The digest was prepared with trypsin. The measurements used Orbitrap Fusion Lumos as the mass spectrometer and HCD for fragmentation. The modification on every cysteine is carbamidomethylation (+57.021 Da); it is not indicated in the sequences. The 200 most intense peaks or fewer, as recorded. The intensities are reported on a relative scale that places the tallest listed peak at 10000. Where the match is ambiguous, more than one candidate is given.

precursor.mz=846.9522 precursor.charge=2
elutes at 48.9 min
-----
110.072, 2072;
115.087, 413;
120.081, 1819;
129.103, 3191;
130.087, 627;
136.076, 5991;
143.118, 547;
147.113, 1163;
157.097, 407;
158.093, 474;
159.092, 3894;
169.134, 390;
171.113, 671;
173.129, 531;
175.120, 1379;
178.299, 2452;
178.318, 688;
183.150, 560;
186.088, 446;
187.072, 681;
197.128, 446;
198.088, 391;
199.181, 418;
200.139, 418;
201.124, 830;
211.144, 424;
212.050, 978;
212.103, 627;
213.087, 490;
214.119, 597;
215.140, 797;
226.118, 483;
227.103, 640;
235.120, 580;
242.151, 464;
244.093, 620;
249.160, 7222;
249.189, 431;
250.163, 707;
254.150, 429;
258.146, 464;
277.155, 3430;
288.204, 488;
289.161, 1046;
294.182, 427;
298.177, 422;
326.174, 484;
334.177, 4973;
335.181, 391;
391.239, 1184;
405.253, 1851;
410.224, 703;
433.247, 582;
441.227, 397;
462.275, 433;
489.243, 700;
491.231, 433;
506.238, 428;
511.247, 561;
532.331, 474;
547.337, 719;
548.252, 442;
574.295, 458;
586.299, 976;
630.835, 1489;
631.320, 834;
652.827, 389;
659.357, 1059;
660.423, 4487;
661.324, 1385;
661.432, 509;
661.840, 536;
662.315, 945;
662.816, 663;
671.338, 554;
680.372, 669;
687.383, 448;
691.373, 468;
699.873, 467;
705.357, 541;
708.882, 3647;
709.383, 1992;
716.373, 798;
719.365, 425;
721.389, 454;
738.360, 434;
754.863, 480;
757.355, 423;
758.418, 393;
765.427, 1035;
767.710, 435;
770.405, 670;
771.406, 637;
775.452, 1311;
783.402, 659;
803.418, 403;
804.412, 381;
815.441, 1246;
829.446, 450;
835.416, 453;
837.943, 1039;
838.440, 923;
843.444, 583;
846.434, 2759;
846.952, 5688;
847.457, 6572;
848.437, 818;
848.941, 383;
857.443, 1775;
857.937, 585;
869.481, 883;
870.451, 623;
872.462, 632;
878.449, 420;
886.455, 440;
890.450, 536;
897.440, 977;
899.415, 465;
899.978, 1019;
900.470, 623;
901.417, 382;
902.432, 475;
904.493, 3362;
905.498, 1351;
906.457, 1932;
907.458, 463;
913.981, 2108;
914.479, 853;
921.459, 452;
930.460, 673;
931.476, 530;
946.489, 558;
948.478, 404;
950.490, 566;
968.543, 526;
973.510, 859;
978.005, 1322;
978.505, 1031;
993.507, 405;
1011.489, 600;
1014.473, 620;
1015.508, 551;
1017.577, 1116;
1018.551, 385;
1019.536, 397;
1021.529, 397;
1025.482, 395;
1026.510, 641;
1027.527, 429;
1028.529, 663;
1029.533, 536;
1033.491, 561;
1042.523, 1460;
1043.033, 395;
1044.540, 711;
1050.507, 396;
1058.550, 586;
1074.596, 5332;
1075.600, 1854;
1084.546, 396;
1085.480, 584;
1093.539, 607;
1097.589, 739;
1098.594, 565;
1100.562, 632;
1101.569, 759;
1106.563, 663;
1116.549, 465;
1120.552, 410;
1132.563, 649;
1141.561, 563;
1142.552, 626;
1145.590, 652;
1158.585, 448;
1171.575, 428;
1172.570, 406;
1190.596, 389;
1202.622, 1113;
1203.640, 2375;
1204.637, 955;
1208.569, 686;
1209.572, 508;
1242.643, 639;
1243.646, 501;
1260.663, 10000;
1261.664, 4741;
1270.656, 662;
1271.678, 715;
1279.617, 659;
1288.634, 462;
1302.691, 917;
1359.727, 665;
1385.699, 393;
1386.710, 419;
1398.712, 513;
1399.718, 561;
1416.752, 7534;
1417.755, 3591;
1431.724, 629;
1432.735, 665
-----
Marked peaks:
| m/z | ion |
|---|---|
| 147.113 | y1 +K |
| 294.182 | y2 +F |
| 391.239 | y3 +P |
| 547.337 | y4 +R |
| 660.423 | y5 +L |
| 775.452 | y6 +D |
| 904.493 | y7 +E |
| 1017.577 | y8 +I |
| 1074.596 | y9 +G |
| 1203.640 | y10 +E |
| 1260.663 | y11 +G |
| 630.835 | y11^2 |
| 1359.727 | y12 +V |
| 680.372 | y12^2 |
| 1416.752 | y13 +G |
| 708.882 | y13^2 |
| 765.427 | y14^2 +I |
| 277.155 | b2 +YI |
| 334.177 | b3 +G |
| 433.247 | b4 +V |
| 1033.491 | b10 |
| 1302.691 | b12 +LR |
| 1399.718 | b13 +P |
| 129.103 | y1-18 |
| 130.087 | y1-17 |
| 758.418 | y6-17 |
| 1242.643 | y11-18 |
| 699.873 | y13-18^2 |
| 249.160 | a2 |
| 405.253 | a4 |
| 837.943 | parent-18^2 |
| 846.952 | parent^2 |
| 143.118 | internal-IG-28 |
| 157.097 | internal-GV |
| 171.113 | internal-IG |
| 187.072 | internal-GE |
| 214.119 | internal-GVG |
| 244.093 | internal-GEG |
| 120.081 | Imm-F |
| 136.076 | Imm-Y |
| 250.163 | a2 iso1 |
| 335.181 | b3 iso1 |
| 661.432 | y5 iso1 |
| 709.383 | y13^2 iso1 |
| 838.440 | parent-18^2 iso1 |
| 847.457 | parent^2 iso1 |
| 905.498 | y7 iso1 |
| 1075.600 | y9 iso1 |
| 1204.637 | y10 iso1 |
| 1243.646 | y11-18 iso1 |
| 1261.664 | y11 iso1 |
| 1417.755 | y13 iso1 |
Likeliest peptide: YIGVGEGIEDLRPFK
Match probability: 0.99
Error: +0.9 ppm | Intensity explained: 53% | Bond coverage: 14 of 14 | Precursor neutral mass: 1691.890 Da